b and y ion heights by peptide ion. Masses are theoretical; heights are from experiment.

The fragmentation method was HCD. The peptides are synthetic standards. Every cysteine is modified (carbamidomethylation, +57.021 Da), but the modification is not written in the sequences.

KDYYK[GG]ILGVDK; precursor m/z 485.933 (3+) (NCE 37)
147.11 | 36% y1
244.13 | 36% b2
262.14 | 100% y2
361.21 | 20% y3
407.19 | 30% b3
418.23 | 99% y4
531.31 | 93% y5
570.26 | 23% b4
644.40 | 35% y6
812.39 | 27% b5
925.48 | 9% b6

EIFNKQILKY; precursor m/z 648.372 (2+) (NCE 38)
182.08 | 15% y1
243.13 | 51% b2
310.18 | 100% y2
423.26 | 14% y3
453.77 | 3% y7^2
504.25 | 7% b4
527.31 | 5% y8^2
536.34 | 5% y4
632.34 | 24% b5
664.40 | 7% y5
760.40 | 63% b6
792.50 | 15% y6
873.48 | 19% b7
906.54 | 14% y7
986.57 | 5% b8
1053.61 | 18% y8

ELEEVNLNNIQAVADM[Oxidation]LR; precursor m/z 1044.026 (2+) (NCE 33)
175.12 | 21% y1
243.13 | 40% b2
288.20 | 11% y2
372.18 | 48% b3
435.24 | 33% y3
501.22 | 50% b4
550.27 | 33% y4
600.29 | 20% b5
621.30 | 100% y5
714.33 | 14% b6
720.37 | 40% y6
791.41 | 61% y7
827.41 | 17% b7
919.47 | 69% y8
941.46 | 3% b8
979.50 | 1% y17^2
1032.55 | 24% y9
1055.50 | 5% b9
1146.59 | 27% y10
1168.58 | 5% b10
1260.64 | 53% y11
1296.64 | 1% b11
1373.72 | 20% y12
1487.76 | 40% y13
1586.83 | 8% y14
1715.87 | 2% y15

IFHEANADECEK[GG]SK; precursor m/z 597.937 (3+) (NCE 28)
147.11 | 10% y1
234.14 | 28% y2
261.16 | 8% b2
356.67 | 12% b6^2
383.18 | 25% y5^2
392.19 | 8% b7^2
398.22 | 14% b3
447.70 | 10% y6^2
449.71 | 38% b8^2
476.28 | 46% y3
505.22 | 21% y7^2
514.23 | 18% b9^2
527.26 | 12% b4
540.73 | 6% y8^2
594.24 | 3% b10^2
597.76 | 3% y9^2
605.33 | 63% y4
633.27 | 3% y10^2
697.80 | 6% y11^2
712.34 | 32% b6
765.36 | 100% y5
766.33 | 72% y12^2
779.83 | 7% b12^2
783.38 | 34% b7
823.35 | 4% b13^2
839.86 | 26% y13^2
894.40 | 44% y6
898.41 | 52% b8
1009.43 | 27% y7
1027.45 | 31% b9
1080.46 | 4% y8
1187.48 | 4% b10
1265.54 | 3% y10
1316.52 | 3% b11

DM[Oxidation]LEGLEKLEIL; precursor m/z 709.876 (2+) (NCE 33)
132.10 | 16% y1
245.19 | 30% y2
263.07 | 100% b2
374.23 | 1% y3
376.15 | 26% b3
466.72 | 4% b8^2
505.20 | 9% b4
523.27 | 2% b9^2
562.22 | 4% b5
587.79 | 5% b10^2
615.41 | 8% y5
652.36 | 6% y11^2
675.30 | 7% b6
744.45 | 5% y6
804.34 | 9% b7
857.53 | 1% y7
914.56 | 9% y8
932.44 | 4% b8
1043.60 | 5% y9
1045.52 | 8% b9
1156.68 | 5% y10
1174.57 | 26% b10
1287.65 | 1% b11

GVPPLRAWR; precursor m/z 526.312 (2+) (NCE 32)
157.10 | 3% b2
175.12 | 15% y1
399.74 | 3% y6^2
432.24 | 3% y3
439.26 | 2% b8^2
448.27 | 100% y7^2
497.80 | 2% y8^2
798.47 | 6% y6
877.50 | 5% b8
895.53 | 12% y7